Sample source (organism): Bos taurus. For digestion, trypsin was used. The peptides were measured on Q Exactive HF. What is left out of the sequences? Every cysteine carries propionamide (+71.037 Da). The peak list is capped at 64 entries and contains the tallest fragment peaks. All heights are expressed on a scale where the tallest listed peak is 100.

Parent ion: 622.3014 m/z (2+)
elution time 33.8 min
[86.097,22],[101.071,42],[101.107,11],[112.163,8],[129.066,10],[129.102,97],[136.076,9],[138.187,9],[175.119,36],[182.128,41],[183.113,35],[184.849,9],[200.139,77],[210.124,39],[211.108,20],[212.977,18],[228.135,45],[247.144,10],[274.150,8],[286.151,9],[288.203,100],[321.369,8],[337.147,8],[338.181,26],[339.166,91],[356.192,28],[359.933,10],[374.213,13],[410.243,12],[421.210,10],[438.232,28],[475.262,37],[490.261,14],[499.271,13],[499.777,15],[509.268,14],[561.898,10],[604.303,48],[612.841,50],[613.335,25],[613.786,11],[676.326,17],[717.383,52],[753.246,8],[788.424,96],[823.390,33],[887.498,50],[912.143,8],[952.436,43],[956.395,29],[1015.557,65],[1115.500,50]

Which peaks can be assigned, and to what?
86.097 is L/I immonium, 101.107 is a1, 136.076 is Y immonium, 175.119 is y1, 288.203 is y2, 421.210 is b3, 490.261 is y4, 613.786 is prec-17^2+, 676.326 is y6, 823.390 is y7, 952.436 is y8, 956.395 is b8, 1115.500 is y9

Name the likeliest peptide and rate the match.
KYEFGESDLR [almost certain, 99%]

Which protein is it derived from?
Cytoplasmic dynein 1 heavy chain 1 (DYNC1H1, E1BDX8), residues 4229 to 4238.

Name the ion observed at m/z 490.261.
m/z 490.261 is due to y4, that is, the last 4 residues (SDLR), charge 1+.

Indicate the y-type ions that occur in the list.
y1, y2, y4, y6, y7, y8 and y9.

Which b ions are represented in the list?
b3 and b8.